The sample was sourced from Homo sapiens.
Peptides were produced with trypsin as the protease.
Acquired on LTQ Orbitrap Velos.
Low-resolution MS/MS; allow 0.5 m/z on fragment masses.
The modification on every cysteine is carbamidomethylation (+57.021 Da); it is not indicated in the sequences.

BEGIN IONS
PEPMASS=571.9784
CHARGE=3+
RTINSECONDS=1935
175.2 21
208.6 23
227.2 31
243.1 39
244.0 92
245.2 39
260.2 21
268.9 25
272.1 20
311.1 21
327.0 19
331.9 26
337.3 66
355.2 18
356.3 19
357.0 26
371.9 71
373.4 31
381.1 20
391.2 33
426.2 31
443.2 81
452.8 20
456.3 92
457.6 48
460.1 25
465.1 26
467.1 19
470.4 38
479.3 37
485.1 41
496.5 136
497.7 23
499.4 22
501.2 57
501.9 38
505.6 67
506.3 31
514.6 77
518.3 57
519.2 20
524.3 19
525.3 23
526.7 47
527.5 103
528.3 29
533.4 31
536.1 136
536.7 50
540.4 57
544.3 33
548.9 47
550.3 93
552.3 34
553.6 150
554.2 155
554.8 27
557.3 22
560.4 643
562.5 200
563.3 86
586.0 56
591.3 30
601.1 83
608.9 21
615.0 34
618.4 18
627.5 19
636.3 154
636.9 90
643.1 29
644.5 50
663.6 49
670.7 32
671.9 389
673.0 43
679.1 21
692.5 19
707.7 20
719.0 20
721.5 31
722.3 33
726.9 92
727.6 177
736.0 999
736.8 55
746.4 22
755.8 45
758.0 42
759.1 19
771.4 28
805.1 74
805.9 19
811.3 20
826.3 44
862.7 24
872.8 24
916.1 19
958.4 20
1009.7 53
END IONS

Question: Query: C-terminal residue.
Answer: Lysine (K).

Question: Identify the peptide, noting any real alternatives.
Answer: DQQAAEANKNASILLK, very high, 99%

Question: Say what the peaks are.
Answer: 244.0 (b2), 260.2 (y2), 373.4 (y3), 443.2 (b4), 536.1 (b10++ or y10++), 562.5 (b11-H2O++), 601.1 (y11++), 636.3 (y12++), 644.5 (y6), 671.9 (y13++), 726.9 (y14-H2O++), 736.0 (y14++)

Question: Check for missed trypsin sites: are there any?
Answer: Cleavage was missed after K9, for a total of 1.

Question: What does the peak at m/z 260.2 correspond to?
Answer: The ion observed at m/z 260.2 is y2. It represents the last 2 residues (LK), charge 1+.

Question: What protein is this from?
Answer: Ankyrin repeat and KH domain-containing protein 1 (ANKHD1, Q8IWZ3), residues 1418 to 1433.

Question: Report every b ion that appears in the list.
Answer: b2 and b4.